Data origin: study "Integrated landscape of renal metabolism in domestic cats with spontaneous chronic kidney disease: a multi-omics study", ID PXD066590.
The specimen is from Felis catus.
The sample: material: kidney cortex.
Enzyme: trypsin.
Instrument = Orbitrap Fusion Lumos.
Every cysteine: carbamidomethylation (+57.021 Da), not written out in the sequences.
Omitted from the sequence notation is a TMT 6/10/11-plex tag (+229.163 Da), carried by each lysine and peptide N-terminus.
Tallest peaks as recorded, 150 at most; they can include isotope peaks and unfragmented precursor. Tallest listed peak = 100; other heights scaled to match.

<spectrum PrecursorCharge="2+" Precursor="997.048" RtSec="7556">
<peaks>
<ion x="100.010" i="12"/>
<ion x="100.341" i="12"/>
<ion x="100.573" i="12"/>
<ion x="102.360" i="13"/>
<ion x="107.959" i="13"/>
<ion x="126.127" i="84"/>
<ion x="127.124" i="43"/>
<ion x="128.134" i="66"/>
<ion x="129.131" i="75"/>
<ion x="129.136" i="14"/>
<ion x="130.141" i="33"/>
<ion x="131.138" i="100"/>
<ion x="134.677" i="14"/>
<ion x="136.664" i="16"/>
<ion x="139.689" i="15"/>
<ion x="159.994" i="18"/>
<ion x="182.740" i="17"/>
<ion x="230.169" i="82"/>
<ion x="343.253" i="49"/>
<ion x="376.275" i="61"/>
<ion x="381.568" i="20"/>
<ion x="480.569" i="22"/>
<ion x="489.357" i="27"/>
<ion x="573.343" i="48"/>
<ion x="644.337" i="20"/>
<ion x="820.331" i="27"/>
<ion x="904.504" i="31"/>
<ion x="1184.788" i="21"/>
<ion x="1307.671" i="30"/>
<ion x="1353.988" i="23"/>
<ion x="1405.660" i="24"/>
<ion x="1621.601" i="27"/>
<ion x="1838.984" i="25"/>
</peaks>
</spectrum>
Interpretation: LTELSMQDEEVIK
Chance of being right: 0.99
Modifications: only the fixed ones
Elemental formula: C81[13C]8H151N17[15N]2O29S
Backbone bonds with an ion: 7 of 12
Protein match: Mitochondrial import inner membrane translocase subunit (TIMM10, A0ABI7ZAG0)
Taxon: Felis catus
Order not fixed by the main ion series: T2-E3, S5-M6, Q7-E10
Labelled peaks:
ion	m/z
reporter	131.138
reporter	126.127
intact tag	230.169
reporter	129.131
reporter	128.134
y1	376.275
b1	343.253
b3	573.343
reporter	127.124
reporter	130.141
b6	904.504
y9	1307.671
y2	489.357
b10	1405.660
reporter	129.136